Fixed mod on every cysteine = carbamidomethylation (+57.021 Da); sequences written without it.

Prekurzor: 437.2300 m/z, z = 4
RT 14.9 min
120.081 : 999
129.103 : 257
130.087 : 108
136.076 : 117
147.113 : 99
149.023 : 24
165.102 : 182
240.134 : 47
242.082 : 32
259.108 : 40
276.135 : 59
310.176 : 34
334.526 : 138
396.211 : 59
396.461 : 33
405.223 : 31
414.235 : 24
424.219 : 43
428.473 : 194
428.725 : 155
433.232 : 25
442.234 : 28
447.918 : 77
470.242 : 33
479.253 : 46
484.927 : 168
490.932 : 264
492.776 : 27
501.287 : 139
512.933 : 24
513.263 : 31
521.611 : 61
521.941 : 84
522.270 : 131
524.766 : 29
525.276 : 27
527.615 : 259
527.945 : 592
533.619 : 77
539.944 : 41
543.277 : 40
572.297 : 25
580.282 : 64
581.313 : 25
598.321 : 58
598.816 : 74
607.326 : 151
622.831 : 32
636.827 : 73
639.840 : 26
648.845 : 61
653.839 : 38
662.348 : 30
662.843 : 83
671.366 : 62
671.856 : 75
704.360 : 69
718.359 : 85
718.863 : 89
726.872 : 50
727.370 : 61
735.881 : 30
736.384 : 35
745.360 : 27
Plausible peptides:
1. FQEKPDRRHELYK: 0.90
Chemical formula: C78H120N24O22
Calculated monoisotopic mass: 1744.9009 Da
Precursor error: -5.7 ppm
Intensity explained: 46%
Cleavages seen: 7 of 12
From protein: Secernin-1 (SCRN1, Q12765)
Organism: Homo sapiens
Neutral mass: 1744.891 Da
Residues the ladder does not order: P5-D6, R7-L11
Explained peaks:
120.081 : 999 [immonium F]
129.103 : 257 [y1-H2O]
130.087 : 108 [y1-NH3]
136.076 : 117 [immonium Y]
147.113 : 99 [y1]
149.023 : 24 [unassigned]
165.102 : 182 [unassigned]
240.134 : 47 [unassigned]
242.082 : 32 [unassigned]
259.108 : 40 [b2-NH3]
276.135 : 59 [b2]
310.176 : 34 [y2]
334.526 : 138 [y7+++]
396.211 : 59 [unassigned]
396.461 : 33 [unassigned]
405.223 : 31 [y9+++]
414.235 : 24 [y6-H2O++]
424.219 : 43 [unassigned]
428.473 : 194 [unassigned]
428.725 : 155 [unassigned]
433.232 : 25 [unassigned]
442.234 : 28 [unassigned]
447.918 : 77 [y10+++]
470.242 : 33 [unassigned]
479.253 : 46 [unassigned]
484.927 : 168 [unassigned]
490.932 : 264 [y11+++]
492.776 : 27 [y7-NH3++]
501.287 : 139 [y7++]
512.933 : 24 [unassigned]
513.263 : 31 [unassigned]
521.611 : 61 [unassigned]
521.941 : 84 [unassigned]
522.270 : 131 [unassigned]
524.766 : 29 [unassigned]
525.276 : 27 [unassigned]
527.615 : 259 [unassigned]
527.945 : 592 [unassigned]
533.619 : 77 [y12+++]
539.944 : 41 [unassigned]
543.277 : 40 [unassigned]
572.297 : 25 [unassigned]
580.282 : 64 [unassigned]
581.313 : 25 [unassigned]
598.321 : 58 [y9-H2O++]
598.816 : 74 [y9-NH3++]
607.326 : 151 [y9++]
622.831 : 32 [unassigned]
636.827 : 73 [unassigned]
639.840 : 26 [unassigned]
648.845 : 61 [unassigned]
653.839 : 38 [unassigned]
662.348 : 30 [PDRRH internal]
662.843 : 83 [unassigned]
671.366 : 62 [unassigned]
671.856 : 75 [unassigned]
704.360 : 69 [unassigned]
718.359 : 85 [unassigned]
718.863 : 89 [unassigned]
726.872 : 50 [unassigned]
727.370 : 61 [unassigned]
735.881 : 30 [unassigned]
736.384 : 35 [unassigned]
745.360 : 27 [b6]

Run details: Origin (species): Homo sapiens. Digestion enzyme: trypsin. Note that fragmentation was by HCD.